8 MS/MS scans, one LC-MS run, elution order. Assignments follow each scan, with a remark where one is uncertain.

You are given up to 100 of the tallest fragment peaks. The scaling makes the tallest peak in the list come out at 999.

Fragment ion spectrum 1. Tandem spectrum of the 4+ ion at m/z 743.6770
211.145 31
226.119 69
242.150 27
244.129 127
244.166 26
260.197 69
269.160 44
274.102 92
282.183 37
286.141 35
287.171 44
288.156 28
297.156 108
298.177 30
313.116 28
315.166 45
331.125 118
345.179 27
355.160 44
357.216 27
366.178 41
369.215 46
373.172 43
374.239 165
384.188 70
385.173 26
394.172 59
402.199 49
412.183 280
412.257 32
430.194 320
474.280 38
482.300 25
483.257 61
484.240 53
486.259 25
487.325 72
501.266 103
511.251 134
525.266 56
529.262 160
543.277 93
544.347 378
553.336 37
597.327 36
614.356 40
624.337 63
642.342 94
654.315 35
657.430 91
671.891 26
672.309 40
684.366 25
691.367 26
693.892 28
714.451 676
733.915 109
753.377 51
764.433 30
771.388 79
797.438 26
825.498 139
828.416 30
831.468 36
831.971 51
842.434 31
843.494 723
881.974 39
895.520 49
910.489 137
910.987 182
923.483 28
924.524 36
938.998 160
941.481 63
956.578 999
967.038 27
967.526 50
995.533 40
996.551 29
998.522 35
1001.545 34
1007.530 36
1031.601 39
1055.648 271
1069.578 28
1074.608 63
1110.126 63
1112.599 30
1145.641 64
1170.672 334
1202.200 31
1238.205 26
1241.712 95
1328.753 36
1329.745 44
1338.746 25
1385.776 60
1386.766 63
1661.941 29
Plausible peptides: none found

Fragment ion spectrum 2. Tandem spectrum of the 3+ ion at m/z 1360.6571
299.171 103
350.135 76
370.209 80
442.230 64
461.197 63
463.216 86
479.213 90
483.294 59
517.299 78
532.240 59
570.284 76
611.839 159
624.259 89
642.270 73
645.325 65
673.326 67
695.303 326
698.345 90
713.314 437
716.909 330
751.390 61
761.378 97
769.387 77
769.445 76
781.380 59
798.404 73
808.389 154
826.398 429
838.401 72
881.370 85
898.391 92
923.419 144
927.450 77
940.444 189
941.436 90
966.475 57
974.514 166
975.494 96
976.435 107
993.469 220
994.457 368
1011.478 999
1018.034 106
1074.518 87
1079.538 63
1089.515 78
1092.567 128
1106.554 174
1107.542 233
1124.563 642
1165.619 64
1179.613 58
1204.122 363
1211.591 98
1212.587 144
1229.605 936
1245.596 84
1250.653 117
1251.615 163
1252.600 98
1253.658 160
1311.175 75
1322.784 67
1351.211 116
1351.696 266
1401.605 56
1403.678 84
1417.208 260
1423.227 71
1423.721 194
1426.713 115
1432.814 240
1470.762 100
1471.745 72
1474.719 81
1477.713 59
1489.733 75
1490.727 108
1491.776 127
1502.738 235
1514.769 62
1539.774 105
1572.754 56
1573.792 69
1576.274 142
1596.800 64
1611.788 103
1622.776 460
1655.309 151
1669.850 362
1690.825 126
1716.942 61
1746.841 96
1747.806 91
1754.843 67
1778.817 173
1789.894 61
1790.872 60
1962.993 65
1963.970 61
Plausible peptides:
- ALEGAQQASAFGNPDDVPQFSPMATDPLPQLDRPLMPR selected as M+2 (0.90)
Matched intensity: 23%
Order not fixed by the main ion series: A1-A5, G12-N13, P14-D15, P18-F20, P22-D26, P27-L28, P29-D32, R33-R38
Fragment matches:
1204.122  y21++
716.909  y12++
1417.208  y25++
1432.814  y12
1502.738  y27++
974.514  y17++
1253.658  y22++
611.839  y10++
1655.309  y30++
1576.274  y28++
1690.825  y31++
1018.034  y18++
1611.788  y29++
698.345  b7
1074.518  b11
1245.596  b13
769.387  b8
927.450  b10
769.445  y6
570.284  b6
1311.175  y23++
838.401  b9-H2O
1754.843  y32++
442.230  b5

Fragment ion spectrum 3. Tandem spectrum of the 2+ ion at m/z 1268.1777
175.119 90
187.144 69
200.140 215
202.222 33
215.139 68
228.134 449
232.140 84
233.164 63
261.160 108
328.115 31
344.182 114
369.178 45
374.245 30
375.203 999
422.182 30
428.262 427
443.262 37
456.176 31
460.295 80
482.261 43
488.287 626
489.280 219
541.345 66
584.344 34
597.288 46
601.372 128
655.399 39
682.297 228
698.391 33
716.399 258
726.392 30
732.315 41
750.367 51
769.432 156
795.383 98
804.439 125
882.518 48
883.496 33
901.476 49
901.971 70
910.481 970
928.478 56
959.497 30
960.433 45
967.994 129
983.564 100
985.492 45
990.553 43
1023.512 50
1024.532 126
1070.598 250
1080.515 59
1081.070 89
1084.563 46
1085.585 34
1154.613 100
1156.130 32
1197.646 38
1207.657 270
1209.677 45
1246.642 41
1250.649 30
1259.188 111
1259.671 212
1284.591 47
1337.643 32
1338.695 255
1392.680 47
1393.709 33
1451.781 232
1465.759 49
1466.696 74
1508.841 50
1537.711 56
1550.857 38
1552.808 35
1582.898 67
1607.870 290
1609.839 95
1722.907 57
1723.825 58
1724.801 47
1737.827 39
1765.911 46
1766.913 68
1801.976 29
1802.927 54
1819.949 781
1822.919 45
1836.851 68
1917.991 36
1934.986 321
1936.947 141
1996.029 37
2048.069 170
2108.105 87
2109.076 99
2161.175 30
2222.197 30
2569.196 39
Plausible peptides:
- (cam)-GLFIIDPDGVIMHSTINNLPVGR (0.75)
Fragment matches:
375.203  b3
910.481  y17++
1819.949  y17
488.287  b4
228.134  b2
428.262  y4
1934.986  y18
1607.870  y15
1207.657  y11
716.399  b6
1338.695  y12
1070.598  y10
1451.781  y13
200.140  a2
1259.671  precursor-NH3++
2048.069  y19
769.432  y7
967.994  y18++
601.372  b5
1024.532  y19++
804.439  y15++
261.160  internal-LF
983.564  y9
1154.613  y21++
175.119  y1
1081.070  y20++
2108.105  b19
232.140  y2
460.295  a4
901.971  y17-NH3++
187.144  internal-TI-CO
1766.913  b16
215.139  internal-TI
541.345  y5
233.164  internal-LF-CO
1722.907  y16
928.478  b8
1802.927  y17-NH3
1465.759  b13
901.476  y17-H2O++
882.518  y8
1084.563  b10
369.178  internal-PDGV
985.492  b9
482.261  internal-PDGVI
1550.857  y14
1197.646  b11
698.391  b6-H2O
328.115  internal-DPD
374.245  internal-LFI
726.392  y13++

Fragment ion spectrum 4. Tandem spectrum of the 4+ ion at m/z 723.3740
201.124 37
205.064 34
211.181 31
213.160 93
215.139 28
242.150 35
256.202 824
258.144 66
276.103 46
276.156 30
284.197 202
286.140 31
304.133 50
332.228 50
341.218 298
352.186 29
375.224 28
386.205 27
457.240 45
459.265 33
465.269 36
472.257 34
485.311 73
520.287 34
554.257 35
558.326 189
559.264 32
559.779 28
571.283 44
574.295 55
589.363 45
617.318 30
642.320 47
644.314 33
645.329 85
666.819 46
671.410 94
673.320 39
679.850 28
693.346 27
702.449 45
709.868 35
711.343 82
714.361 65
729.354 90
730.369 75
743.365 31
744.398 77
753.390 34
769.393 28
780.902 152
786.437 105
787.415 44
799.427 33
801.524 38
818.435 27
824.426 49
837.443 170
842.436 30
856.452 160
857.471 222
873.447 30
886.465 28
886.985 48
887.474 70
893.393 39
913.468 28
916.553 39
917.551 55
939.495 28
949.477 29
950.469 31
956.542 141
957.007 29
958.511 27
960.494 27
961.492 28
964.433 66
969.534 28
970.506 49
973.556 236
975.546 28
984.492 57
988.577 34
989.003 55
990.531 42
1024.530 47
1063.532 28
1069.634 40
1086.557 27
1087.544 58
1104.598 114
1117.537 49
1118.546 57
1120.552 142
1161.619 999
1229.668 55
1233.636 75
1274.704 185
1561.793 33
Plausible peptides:
- SGLQNAASIAGM(ox)VLTTEC(cam)IVADLPEK(cm)K (0.35)
Fragment matches:
729.354  b8
711.343  b8-H2O
887.474  y15++
258.144  b3
1118.546  b12 isotope
970.506  b11
824.426  b9-H2O
1117.537  b12
642.320  b7
787.415  y6
571.283  b6
554.257  b6-NH3
1561.793  y13
842.436  b9
913.468  b10
386.205  b4

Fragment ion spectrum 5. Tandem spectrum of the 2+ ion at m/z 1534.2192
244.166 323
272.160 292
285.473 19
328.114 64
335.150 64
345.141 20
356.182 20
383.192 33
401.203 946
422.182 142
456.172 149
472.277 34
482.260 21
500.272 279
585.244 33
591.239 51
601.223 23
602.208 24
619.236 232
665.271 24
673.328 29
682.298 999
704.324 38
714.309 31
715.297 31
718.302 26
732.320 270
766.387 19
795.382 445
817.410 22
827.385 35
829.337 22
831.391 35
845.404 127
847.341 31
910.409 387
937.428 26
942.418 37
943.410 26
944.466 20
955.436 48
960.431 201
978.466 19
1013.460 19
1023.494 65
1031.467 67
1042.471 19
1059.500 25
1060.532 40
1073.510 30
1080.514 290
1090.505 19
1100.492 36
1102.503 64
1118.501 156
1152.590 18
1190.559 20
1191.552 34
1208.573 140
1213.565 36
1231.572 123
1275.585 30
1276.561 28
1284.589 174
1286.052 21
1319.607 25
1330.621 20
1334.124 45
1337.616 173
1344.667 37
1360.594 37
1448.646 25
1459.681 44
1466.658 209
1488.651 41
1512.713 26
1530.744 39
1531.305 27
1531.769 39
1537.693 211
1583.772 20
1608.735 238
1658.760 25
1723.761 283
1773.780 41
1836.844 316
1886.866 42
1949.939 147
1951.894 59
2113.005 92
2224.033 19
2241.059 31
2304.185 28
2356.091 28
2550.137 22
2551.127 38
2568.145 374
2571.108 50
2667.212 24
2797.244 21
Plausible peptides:
- (cam)-TIEVPDDQYILDAAEEQGIDLPYSC(cam)R (0.60)
Fragment matches:
682.298  y5
401.203  b3
795.382  y6
910.409  y7
2568.145  y22
244.166  a2
1836.844  y16
272.160  b2
1080.514  y9
1723.761  y15
500.272  b4
732.320  internal-PDDQYI
1608.735  y14
619.236  internal-PDDQY
1537.693  y13
1466.658  y12
1284.589  y22++
1337.616  y11
1118.501  b9
456.172  internal-PDDQ
1949.939  y17
422.182  y3
1208.573  y10
2113.005  y18
1023.494  y8
335.150  y2
328.114  internal-PDD
955.436  b8
1334.124  y23++
1530.744  b13
2551.127  y22-NH3
1344.667  b11
1100.492  b9-H2O
1213.565  b10-H2O
827.385  b7
472.277  a4
1191.552  y10-NH3
585.244  y4
383.192  b3-H2O
2241.059  y19
1275.585  y22-H2O++
2356.091  y20
1512.713  b13-H2O
937.428  b8-H2O
1319.607  y11-H2O
1448.646  y12-H2O
2667.212  y23
665.271  y5-NH3
2550.137  y22-H2O
482.260  b4-H2O
1583.772  b14-H2O
1190.559  y10-H2O
2224.033  y19-NH3
1090.505  a9

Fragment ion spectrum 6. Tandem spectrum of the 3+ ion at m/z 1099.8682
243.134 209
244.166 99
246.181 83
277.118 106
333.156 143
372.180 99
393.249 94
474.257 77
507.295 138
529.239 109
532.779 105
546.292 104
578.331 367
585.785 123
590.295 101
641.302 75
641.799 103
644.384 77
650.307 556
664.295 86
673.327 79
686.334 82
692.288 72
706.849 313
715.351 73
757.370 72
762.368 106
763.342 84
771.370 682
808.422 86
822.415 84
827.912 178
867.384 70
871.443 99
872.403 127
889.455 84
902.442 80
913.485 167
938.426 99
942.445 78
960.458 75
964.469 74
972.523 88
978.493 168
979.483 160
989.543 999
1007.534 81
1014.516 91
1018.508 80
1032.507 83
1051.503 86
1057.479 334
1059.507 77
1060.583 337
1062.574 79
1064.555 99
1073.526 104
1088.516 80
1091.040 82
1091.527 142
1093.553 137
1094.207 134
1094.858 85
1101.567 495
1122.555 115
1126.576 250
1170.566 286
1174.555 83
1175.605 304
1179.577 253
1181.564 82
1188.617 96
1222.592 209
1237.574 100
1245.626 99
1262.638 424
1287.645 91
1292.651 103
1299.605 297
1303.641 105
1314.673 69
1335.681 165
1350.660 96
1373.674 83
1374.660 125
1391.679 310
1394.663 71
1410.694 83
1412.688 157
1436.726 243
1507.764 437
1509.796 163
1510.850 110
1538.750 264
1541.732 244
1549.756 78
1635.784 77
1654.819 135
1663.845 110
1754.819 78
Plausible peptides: no peptide assigned

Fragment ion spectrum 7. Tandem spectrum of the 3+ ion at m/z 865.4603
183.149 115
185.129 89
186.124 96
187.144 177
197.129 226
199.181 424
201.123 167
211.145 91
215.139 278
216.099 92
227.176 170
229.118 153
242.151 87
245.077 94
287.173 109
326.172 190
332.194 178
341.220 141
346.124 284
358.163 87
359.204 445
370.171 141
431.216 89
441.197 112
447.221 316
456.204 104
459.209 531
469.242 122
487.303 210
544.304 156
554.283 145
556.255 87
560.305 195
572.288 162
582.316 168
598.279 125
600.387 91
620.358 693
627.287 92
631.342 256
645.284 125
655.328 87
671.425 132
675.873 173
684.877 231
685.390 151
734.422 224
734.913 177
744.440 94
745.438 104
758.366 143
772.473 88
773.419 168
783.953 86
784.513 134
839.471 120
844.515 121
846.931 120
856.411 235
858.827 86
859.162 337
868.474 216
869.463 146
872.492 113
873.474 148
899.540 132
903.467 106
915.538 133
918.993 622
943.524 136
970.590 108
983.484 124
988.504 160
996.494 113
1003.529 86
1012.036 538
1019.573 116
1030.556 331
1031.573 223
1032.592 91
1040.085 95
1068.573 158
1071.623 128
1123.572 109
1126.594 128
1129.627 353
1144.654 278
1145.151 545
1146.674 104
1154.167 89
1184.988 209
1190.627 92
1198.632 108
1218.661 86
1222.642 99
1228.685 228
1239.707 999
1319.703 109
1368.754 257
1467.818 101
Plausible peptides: no confident match

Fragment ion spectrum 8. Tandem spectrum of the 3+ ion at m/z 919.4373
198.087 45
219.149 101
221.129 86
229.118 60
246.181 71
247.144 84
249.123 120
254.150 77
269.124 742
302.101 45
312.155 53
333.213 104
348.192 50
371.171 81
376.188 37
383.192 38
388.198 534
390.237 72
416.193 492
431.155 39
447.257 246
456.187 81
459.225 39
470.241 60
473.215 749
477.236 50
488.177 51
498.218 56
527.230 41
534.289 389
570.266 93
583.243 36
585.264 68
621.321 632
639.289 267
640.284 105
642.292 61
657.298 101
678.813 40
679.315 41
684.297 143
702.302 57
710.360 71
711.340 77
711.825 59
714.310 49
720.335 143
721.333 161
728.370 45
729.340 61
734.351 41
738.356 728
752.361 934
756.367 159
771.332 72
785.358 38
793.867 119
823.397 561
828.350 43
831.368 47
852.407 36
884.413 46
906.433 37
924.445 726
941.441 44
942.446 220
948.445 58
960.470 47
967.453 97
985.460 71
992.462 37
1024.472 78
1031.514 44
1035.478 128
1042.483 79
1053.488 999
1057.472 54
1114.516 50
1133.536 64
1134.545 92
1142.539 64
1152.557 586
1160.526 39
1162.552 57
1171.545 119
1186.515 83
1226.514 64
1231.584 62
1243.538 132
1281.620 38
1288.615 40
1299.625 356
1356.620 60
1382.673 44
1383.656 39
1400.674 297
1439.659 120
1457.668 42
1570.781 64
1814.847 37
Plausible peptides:
- (+26)-AGNFGPSVWDEGLTFVETAMSSGGSVK (0.80)
Fragment matches:
1053.488  y11
752.361  y8
473.215  b5
269.124  b3
738.356  b8-H2O
924.445  y10
621.321  y7
1152.557  y12
823.397  y9
388.198  a4
416.193  b4
534.289  y6
1299.625  y13
1400.674  y14
639.289  b7-H2O
447.257  y5
942.446  b9
756.367  b8
1243.538  b12
1035.478  y11-H2O
1439.659  b14-H2O
249.123  internal-TF
333.213  y3
219.149  internal-FV-CO
657.298  b7
570.266  b6
1134.545  y12-H2O
221.129  internal-TF-CO
247.144  internal-FV
1186.515  b11
456.187  b5-NH3
390.237  y4
246.181  y2
585.264  internal-PSVWD
1226.514  b12-NH3
1570.781  y16
1133.536  y22-H2O++
1142.539  y22++
229.118  internal-VE
1356.620  b13
470.241  internal-PSVW
1057.472  b10
488.177  internal-WDEG
348.192  internal-TFV
477.236  internal-TFVE
714.310  internal-PSVWDE
728.370  a8
302.101  internal-DEG
1382.673  y14-H2O
1457.668  b14
734.351  y8-H2O
1383.656  y14-NH3
431.155  internal-WDE
1281.620  y13-H2O
992.462  y19-NH3++
376.188  internal-FVE
1814.847  y18
906.433  y10-H2O

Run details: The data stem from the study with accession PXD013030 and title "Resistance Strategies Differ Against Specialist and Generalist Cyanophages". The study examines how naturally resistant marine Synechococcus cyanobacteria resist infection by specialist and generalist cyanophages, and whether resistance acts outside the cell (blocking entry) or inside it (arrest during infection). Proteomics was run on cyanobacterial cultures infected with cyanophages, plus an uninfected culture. The sample: organism: Synechococcus; treatment: cyanophage infection. Digestion enzyme: trypsin. Instrument: Q Exactive, HCD.